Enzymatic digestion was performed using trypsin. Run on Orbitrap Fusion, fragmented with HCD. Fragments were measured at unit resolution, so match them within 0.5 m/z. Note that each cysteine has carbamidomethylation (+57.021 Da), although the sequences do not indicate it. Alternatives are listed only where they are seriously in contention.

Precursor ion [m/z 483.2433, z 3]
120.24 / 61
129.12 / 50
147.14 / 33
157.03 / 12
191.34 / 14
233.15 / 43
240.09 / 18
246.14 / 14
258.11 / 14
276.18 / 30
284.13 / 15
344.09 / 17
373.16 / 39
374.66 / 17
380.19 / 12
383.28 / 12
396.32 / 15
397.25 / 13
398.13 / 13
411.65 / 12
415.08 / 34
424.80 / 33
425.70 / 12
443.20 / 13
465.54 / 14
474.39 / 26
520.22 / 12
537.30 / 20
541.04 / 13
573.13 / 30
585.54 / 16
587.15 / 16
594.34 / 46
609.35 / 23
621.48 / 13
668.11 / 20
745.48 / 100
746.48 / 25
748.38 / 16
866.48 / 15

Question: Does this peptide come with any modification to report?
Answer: None to report.

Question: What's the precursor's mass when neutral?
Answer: 1446.708 Da, calculated as (m/z − 1.00728) × 3.

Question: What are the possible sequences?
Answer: LFNGDGVPKDETR 99%

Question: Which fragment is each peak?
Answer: 120.24 (immonium F), 157.03 (y1-18), 233.15 (a2), 258.11 (y2-18), 276.18 (y2), 373.16 (y6^2), 520.22 (y4), 537.30 (y10^2), 587.15 (b11^2 or b6-17), 594.34 (y11^2), 668.11 (y12^2), 745.48 (y6), 746.48 (y6 M+1)

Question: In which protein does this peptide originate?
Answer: Sel1 repeat family protein (KEC54_13315, A0AAX3WPY2), residues 289 to 301 (shared; other genes: 2).